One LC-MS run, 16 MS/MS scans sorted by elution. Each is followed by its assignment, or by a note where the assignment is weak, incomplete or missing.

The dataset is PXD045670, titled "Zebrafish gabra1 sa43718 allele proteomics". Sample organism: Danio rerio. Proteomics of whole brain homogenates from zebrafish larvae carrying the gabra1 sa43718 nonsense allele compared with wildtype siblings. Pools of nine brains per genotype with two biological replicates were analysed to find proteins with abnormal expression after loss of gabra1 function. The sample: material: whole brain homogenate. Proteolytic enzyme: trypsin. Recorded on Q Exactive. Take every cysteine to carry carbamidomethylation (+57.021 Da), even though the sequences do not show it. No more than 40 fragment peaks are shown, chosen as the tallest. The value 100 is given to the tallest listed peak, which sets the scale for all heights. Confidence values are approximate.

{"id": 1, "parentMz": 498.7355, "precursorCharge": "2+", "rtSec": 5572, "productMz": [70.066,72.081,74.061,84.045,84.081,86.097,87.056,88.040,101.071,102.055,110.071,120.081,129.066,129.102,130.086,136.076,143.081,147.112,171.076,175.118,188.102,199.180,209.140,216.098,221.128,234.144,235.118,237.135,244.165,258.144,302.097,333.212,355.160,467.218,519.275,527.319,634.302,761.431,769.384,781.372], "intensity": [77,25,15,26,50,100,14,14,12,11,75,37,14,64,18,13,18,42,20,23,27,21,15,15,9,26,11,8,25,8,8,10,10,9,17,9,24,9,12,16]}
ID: NTFDGEVSK
Assignment confidence: 99%
Annotated peaks: 72.081 = imm. V, 74.061 = imm. T, 84.045 = imm. E-H2O, 84.081 = imm. K-NH3, 87.056 = a1, 88.040 = imm. D, 102.055 = imm. E, 120.081 = imm. F, 129.102 = y1-H2O, 130.086 = y1-NH3, 147.112 = y1, 188.102 = a2, 216.098 = b2, 234.144 = y2, 302.097 = internal-DGE, 333.212 = y3, 519.275 = y5, 634.302 = y6, 781.372 = y7

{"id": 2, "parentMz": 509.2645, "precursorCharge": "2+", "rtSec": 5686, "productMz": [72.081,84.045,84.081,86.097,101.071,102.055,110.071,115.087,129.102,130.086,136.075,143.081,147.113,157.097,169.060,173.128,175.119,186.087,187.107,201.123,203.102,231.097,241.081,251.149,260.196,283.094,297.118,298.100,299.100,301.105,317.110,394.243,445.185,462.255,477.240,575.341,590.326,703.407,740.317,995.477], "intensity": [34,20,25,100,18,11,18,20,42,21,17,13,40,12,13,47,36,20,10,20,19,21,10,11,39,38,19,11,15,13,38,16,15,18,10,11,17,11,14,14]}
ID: QGQEISDLK
Assignment confidence: 99%
Annotated peaks: 84.045 = imm. E-H2O, 84.081 = imm. K-NH3, 86.097 = imm. L/I, 101.071 = a1, 102.055 = imm. E, 129.102 = y1-H2O, 130.086 = y1-NH3, 147.113 = y1, 169.060 = b2-NH3, 186.087 = b2, 260.196 = y2, 297.118 = b3-NH3, 462.255 = y4, 575.341 = y5, 740.317 = b7-H2O

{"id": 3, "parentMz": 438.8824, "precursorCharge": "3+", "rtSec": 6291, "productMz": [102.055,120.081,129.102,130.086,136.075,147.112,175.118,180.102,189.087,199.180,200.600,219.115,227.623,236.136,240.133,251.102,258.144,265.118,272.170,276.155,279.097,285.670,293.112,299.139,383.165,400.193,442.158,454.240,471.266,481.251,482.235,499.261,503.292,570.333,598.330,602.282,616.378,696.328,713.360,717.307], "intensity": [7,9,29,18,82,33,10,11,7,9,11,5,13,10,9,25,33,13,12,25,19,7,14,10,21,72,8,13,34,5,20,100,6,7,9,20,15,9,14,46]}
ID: QRDVVDYYEK
Assignment confidence: 99%
Annotated peaks: 102.055 = imm. E, 129.102 = y1-H2O, 130.086 = y1-NH3, 136.075 = imm. Y, 147.112 = y1, 200.600 = b3++, 251.102 = internal-DY-CO, 258.144 = y2-H2O, 265.118 = internal-YE-CO, 276.155 = y2, 279.097 = internal-DY, 293.112 = internal-YE, 383.165 = b3-NH3, 400.193 = b3, 442.158 = internal-DYY, 471.266 = a4, 481.251 = b4-H2O, 482.235 = b4-NH3, 499.261 = b4, 570.333 = a5, 598.330 = b5, 602.282 = y4, 696.328 = b6-NH3, 713.360 = b6, 717.307 = y5

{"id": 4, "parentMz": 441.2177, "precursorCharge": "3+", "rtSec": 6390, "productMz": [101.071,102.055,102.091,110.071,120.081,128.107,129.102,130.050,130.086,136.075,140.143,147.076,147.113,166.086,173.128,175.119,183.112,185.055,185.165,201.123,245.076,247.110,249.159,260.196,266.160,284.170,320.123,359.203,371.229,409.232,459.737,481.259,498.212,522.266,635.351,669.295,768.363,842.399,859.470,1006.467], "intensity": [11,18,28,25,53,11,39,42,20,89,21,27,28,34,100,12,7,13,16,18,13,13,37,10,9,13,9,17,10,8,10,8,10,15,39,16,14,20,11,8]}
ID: KKNDIFGDAADQ
Assignment confidence: 90%
Annotated peaks: 101.071 = imm. Q, 120.081 = imm. F, 129.102 = b2++, 130.050 = y1-NH3, 147.076 = y1, 245.076 = y2-NH3, 320.123 = internal-FGD, 459.737 = b8++, 522.266 = b10-NH3++

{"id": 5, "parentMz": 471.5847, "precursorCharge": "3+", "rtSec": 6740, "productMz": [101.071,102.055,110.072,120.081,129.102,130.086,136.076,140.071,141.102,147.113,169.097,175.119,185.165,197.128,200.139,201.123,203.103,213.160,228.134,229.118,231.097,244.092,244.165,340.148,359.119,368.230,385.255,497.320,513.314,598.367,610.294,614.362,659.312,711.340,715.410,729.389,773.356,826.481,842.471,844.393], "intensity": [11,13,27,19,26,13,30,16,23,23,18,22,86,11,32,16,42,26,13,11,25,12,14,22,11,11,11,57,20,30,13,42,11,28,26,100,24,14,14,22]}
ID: TELDQDLTPRPK
Assignment confidence: 99%
Annotated peaks: 101.071 = imm. Q, 102.055 = imm. E, 129.102 = y1-H2O, 130.086 = y1-NH3, 147.113 = y1, 203.103 = a2, 231.097 = b2, 244.165 = y2, 359.119 = internal-DQD, 497.320 = y4, 598.367 = y5, 826.481 = y7
Another precursor seems to contribute: VLDTGAPIR, 2+, precursor 471.27. Ions: 175.119 = y1, 213.160 = b2, 385.255 = y3, 513.314 = y5, 614.362 = y6, 729.389 = y7, 842.471 = y8

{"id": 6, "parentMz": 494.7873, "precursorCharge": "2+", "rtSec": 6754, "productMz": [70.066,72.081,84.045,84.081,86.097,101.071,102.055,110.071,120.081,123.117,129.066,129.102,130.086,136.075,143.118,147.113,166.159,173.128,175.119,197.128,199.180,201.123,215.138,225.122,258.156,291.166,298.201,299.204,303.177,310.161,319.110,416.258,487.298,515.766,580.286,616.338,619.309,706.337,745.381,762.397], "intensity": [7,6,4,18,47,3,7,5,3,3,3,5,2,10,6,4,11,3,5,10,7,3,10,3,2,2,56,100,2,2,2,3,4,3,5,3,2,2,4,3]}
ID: IITDAAISGK
Assignment confidence: 90%
Annotated peaks: 84.081 = imm. K-NH3, 86.097 = imm. L/I, 129.102 = y1-H2O, 130.086 = y1-NH3, 147.113 = y1, 199.180 = a2, 291.166 = y3, 745.381 = y8-NH3, 762.397 = y8

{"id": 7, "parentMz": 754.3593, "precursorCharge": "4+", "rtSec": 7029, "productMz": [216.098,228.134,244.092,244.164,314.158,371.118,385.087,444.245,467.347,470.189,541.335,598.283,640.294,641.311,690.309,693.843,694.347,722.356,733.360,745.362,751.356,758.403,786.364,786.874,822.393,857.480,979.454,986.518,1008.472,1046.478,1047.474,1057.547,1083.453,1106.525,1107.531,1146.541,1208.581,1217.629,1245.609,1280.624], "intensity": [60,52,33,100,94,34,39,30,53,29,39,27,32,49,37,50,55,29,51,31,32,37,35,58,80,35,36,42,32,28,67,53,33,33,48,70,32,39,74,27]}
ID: TNGDVSTKPDGEAVAADGNGTAEVAKDEAPK
Assignment confidence: 90%
Annotated peaks: 216.098 = b2, 244.092 = internal-ADG, 244.164 = y2, 371.118 = b4-NH3, 444.245 = y4, 470.189 = b5-NH3, 693.843 = y14++, 694.347 = y14++ M+1, 751.356 = y15++, 758.403 = y7, 786.364 = b8-NH3, 786.874 = y16++, 822.393 = y17++, 857.480 = y8, 979.454 = b21++, 986.518 = y9, 1057.547 = y10, 1106.525 = y23++

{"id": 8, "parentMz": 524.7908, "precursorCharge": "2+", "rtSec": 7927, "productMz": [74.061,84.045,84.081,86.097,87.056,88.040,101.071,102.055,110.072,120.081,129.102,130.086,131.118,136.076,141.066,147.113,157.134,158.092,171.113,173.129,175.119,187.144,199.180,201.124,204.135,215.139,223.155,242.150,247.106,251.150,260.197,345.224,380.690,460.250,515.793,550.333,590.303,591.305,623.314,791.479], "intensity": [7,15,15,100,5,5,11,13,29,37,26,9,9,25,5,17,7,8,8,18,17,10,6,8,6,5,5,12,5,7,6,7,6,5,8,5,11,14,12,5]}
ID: QELQVLYR
Assignment confidence: 70%
Alternatives: KAEIMESIK (5%)
Another sequence also explains some of the peaks.
Annotated peaks (top candidate): 84.045 = imm. E-H2O, 86.097 = imm. L/I, 101.071 = a1, 102.055 = imm. E, 136.076 = imm. Y, 158.092 = y1-NH3, 175.119 = y1, 515.793 = precursor-H2O++, 550.333 = y4, 791.479 = y6

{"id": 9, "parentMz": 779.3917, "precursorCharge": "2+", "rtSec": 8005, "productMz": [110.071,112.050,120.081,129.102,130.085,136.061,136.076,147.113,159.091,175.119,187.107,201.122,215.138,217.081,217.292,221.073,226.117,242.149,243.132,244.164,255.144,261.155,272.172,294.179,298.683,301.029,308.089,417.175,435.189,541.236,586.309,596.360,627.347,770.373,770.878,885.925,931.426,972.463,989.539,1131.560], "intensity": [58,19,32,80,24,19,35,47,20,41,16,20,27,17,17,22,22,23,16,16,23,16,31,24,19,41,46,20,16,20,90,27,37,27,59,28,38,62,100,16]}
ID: RLIEDTEDWQPR
Assignment confidence: 90%
Annotated peaks: 159.091 = imm. W, 175.119 = y1, 255.144 = y2-NH3, 272.172 = y2, 586.309 = y4, 627.347 = b5, 770.878 = precursor-NH3++, 931.426 = y7, 972.463 = b8

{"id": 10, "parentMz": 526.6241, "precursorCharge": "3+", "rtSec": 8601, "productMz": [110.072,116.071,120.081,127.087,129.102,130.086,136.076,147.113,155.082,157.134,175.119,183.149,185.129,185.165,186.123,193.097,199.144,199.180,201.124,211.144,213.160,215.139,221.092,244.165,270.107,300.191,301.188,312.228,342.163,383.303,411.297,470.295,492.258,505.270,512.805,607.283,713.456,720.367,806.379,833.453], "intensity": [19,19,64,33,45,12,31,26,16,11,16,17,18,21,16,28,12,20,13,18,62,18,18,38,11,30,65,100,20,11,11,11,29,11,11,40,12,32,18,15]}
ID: GPNVEGPDVDIKLPK
Assignment confidence: 90%
Annotated peaks: 127.087 = a2, 129.102 = y1-H2O, 130.086 = y1-NH3, 147.113 = y1, 155.082 = b2, 244.165 = y2, 512.805 = y9++, 713.456 = y6

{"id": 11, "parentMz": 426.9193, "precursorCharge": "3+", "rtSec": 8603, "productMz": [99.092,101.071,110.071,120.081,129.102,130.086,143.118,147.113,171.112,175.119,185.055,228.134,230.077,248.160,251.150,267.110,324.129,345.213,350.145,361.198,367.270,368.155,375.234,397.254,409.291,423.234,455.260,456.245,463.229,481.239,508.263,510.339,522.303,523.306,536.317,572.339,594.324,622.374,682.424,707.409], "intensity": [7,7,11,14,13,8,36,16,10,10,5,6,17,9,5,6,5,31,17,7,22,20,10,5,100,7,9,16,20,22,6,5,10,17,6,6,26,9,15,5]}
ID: (ac)-SHTILLVQPTK
Assignment confidence: 99%
Annotated peaks: 101.071 = imm. Q, 110.071 = imm. H, 129.102 = y1-H2O, 130.086 = y1-NH3, 147.113 = y1, 228.134 = y4-H2O++, 248.160 = y2, 267.110 = b2, 345.213 = y3, 350.145 = b3-H2O, 368.155 = b3, 455.260 = y4-H2O, 456.245 = y4-NH3, 463.229 = b4-H2O, 481.239 = b4, 572.339 = y5, 594.324 = b5, 707.409 = b6

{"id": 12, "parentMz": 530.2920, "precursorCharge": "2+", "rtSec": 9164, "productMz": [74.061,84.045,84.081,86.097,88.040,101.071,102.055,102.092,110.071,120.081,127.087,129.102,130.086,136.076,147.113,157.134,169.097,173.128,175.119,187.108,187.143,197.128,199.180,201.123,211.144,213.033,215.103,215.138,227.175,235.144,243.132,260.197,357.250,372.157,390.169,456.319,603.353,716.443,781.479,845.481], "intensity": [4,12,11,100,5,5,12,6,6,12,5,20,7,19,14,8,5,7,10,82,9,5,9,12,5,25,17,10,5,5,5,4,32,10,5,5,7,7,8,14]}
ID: DVEIM(ox)VPLK
Assignment confidence: 99%
Annotated peaks: 84.045 = imm. E-H2O, 84.081 = imm. K-NH3, 86.097 = imm. L/I, 88.040 = a1, 102.055 = imm. E, 129.102 = y1-H2O, 130.086 = y1-NH3, 147.113 = y1, 187.108 = a2, 197.128 = internal-VP, 211.144 = internal-PL, 215.103 = b2, 215.138 = internal-EI-CO, 243.132 = internal-EI, 260.197 = y2, 357.250 = y3, 372.157 = internal-EIM(ox)-H2O, 390.169 = internal-EIM(ox), 456.319 = y4, 603.353 = y5, 716.443 = y6, 781.479 = y7-CH4SO, 845.481 = y7

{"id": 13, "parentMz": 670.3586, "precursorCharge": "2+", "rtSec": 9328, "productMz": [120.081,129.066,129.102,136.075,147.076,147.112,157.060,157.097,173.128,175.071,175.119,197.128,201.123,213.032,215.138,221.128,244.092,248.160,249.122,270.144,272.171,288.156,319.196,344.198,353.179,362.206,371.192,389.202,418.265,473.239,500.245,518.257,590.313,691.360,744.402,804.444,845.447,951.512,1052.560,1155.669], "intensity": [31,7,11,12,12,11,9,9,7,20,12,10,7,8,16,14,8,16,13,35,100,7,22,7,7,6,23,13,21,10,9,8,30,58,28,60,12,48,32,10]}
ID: SSLTFLTGDVATK
Assignment confidence: 99%
Annotated peaks: 120.081 = imm. F, 129.102 = y1-H2O, 147.076 = a2, 147.112 = y1, 157.060 = b2-H2O, 173.128 = internal-SL-CO, 175.071 = b2, 197.128 = internal-LT-H2O, 201.123 = internal-SL, 215.138 = internal-LT, 221.128 = internal-TF-CO, 248.160 = y2, 249.122 = internal-TF, 270.144 = b3-H2O, 288.156 = b3, 319.196 = y3, 344.198 = internal-LTF-H2O, 362.206 = internal-LTF, 371.192 = b4-H2O, 389.202 = b4, 418.265 = y4, 518.257 = b5-H2O, 590.313 = y6, 691.360 = y7, 804.444 = y8, 951.512 = y9, 1052.560 = y10

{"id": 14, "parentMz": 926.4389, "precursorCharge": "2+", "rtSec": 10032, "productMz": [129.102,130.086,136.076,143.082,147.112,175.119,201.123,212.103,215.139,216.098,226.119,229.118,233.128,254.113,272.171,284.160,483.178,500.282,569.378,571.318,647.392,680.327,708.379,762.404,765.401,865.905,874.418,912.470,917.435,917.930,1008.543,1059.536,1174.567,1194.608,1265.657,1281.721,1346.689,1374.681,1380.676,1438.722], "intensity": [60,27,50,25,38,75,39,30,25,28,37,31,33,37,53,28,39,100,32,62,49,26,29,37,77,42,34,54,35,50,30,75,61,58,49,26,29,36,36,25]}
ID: QSFDSLDFFGHAPVER
Assignment confidence: 99%
Annotated peaks: 175.119 = y1, 201.123 = internal-SL, 216.098 = b2, 229.118 = internal-LD, 500.282 = y4, 571.318 = y5, 708.379 = y6, 765.401 = y7, 912.470 = y8, 917.435 = precursor-H2O++, 917.930 = precursor-NH3++, 1059.536 = y9, 1174.567 = y10, 1374.681 = y12

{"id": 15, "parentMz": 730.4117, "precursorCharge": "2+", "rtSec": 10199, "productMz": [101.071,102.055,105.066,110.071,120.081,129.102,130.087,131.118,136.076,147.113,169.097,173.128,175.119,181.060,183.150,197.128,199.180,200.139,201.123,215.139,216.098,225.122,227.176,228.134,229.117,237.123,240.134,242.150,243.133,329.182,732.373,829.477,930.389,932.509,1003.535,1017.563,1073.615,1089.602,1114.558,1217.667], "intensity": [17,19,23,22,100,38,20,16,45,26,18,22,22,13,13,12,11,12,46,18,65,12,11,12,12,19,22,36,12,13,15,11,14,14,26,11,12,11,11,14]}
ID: AFPAALELVSSGAVK
Assignment confidence: 60%
Annotated peaks: 102.055 = imm. E, 120.081 = imm. F, 129.102 = y1-H2O, 130.087 = y1-NH3, 147.113 = y1, 1073.615 = y11

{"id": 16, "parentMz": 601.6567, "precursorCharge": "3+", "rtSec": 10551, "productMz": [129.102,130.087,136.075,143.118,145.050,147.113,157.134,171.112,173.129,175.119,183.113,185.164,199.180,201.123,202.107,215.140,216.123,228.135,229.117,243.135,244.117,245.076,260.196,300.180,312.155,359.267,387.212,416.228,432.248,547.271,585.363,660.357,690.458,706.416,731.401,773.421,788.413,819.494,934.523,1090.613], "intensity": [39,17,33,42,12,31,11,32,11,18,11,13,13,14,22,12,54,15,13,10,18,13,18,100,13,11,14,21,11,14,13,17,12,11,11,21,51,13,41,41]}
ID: LTMLEELSLAENQLAK
Assignment confidence: 60%
Annotated peaks: 129.102 = y1-H2O, 130.087 = y1-NH3, 147.113 = y1, 201.123 = y2-NH3, 215.140 = b2, 387.212 = y7++, 773.421 = y7
Another precursor seems to contribute: IGVDEFALLVK, 2+, precursor 602.35. Ions: 171.112 = b2, 359.267 = y3, 690.458 = y6, 819.494 = y7, 934.523 = y8, 1090.613 = y10